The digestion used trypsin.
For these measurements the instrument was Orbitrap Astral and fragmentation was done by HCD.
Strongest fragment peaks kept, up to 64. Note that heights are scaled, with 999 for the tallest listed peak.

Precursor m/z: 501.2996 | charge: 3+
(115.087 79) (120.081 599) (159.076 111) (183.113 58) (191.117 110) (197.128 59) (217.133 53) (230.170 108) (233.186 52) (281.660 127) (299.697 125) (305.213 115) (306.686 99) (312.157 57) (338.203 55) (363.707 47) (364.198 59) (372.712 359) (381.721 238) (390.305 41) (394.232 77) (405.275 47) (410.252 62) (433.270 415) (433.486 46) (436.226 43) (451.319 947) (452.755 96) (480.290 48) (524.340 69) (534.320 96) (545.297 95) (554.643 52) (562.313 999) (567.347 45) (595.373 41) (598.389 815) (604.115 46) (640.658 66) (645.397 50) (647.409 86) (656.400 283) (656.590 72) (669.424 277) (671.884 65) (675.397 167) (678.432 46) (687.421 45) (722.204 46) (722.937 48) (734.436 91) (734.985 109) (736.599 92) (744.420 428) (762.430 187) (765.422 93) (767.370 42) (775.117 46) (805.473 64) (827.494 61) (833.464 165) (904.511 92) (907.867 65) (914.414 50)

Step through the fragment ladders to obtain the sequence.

Precursor at m/z 501.2996 and 3+, hence neutral mass 1500.877 Da.

Stepping through the y ions from the C-terminus, beginning from water plus a proton (19.018):
y1 451.319: +432.301 = K(+304.21)
y2 598.389: +147.070 = F
y3 669.424: +71.035 = A
y5 827.494: +158.070 = a gap, perhaps A + S, or G + T
From the final y ion to the full peptide (MH+): 674.39 = an unread stretch

The b series goes from the N-terminus, and its starting value is a proton (1.007):
b1 433.270: +432.263 = Q with the terminal +304.21
b2 562.313: +129.043 = E
b3 675.397: +113.084 = L/I
b4 762.430: +87.033 = S
b5 833.464: +71.034 = A
b6 904.511: +71.047 = A
Mass difference, last b ion to MH+ minus H2O: 579.36 = a gap, perhaps F + K(+304.21)

[TMTpro]-QEISAAFK[TMTpro], calculated mass 1500.880 Da, is the peptide that was matched. The mass differences alone cannot distinguish L from I.

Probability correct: 99%
Interpreted peaks:
- Imm-F, 120.08
- int. SA, 159.08
- y2^2, 299.70
- whole tag, 305.21
- a1, 405.28
- b1, 433.27
- y1, 451.32
- a2, 534.32
- b2, 562.31
- y2, 598.39
- a3, 647.41
- y3, 669.42
- b3, 675.40
- a4, 734.44
- b4-H2O, 744.42
- b4, 762.43
- a5, 805.47
- y5, 827.49
- b5, 833.46
- b6, 904.51